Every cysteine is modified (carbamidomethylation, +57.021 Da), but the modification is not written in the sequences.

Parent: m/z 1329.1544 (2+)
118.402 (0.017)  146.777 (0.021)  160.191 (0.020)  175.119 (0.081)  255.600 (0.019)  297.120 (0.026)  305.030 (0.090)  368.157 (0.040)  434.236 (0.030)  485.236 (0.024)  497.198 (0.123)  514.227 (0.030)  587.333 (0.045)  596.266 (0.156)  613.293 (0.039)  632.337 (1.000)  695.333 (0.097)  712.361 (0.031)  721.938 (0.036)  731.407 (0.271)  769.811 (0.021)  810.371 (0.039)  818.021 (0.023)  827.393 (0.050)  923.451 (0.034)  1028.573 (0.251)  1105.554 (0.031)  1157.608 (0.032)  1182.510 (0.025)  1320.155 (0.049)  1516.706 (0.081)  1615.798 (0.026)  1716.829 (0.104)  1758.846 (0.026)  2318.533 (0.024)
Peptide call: QNAAEVVDLTVDEDEPTVVPTTSAR at M+1 - fairly high
PTMs: none | Elemental formula: C111H182N30O45 | Share of listed intensity explained: 86% | Bonds covered: 13 of 24 | Source protein: E3 ubiquitin-protein ligase Arkadia (RNF111, Q6ZNA4) | Protein positions: 377-401
What each peak is:
y1: 175.119
b3-NH3: 297.120
b4-NH3: 368.157
y4: 434.236
b5-NH3: 497.198
b5: 514.227
b6-NH3: 596.266
b6: 613.293
y6: 632.337
b7-NH3: 695.333
b7: 712.361
y7: 731.407
b8-NH3: 810.371
b8: 827.393
b9-NH3: 923.451
y10: 1028.573
y11: 1157.608
parent-NH3(2+): 1320.155
y14: 1516.706
y15: 1615.798
y16: 1716.829

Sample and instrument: Species of origin: Homo sapiens. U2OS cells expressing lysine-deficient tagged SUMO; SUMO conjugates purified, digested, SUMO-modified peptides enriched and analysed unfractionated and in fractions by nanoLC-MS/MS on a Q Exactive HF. Experimental condition: strain: U2OS; material: cells; method: Q Exactive HF. Digested with trypsin. Frag. method: HCD.